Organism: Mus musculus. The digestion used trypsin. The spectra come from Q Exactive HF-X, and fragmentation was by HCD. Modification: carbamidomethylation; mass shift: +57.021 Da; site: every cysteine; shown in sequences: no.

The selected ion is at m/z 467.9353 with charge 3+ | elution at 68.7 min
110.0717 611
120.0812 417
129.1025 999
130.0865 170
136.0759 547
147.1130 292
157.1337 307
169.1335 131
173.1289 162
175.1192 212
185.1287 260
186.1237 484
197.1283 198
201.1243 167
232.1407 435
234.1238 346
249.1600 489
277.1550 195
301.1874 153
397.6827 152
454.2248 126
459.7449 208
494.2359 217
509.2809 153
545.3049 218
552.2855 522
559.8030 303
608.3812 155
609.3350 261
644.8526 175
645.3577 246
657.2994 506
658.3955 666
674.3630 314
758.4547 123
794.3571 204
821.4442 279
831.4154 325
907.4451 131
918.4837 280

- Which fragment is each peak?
  y1 +R = 175.1192, y6 = 758.4547, y7 +C = 918.4837, y7^2 = 459.7449, y8^2 +V = 509.2809, y9^2 +T = 559.8030, y10^2 +V = 609.3350, y11^2 +A = 644.8526, b2 +LA = 185.1287, a2 = 157.1337, y11^2 iso1 = 645.3577

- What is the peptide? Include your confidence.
  LAVTVCINKIDR - confident

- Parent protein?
  116 kDa U5 small nuclear ribonucleoprotein component (Eftud2, O08810), residues 250 to 261.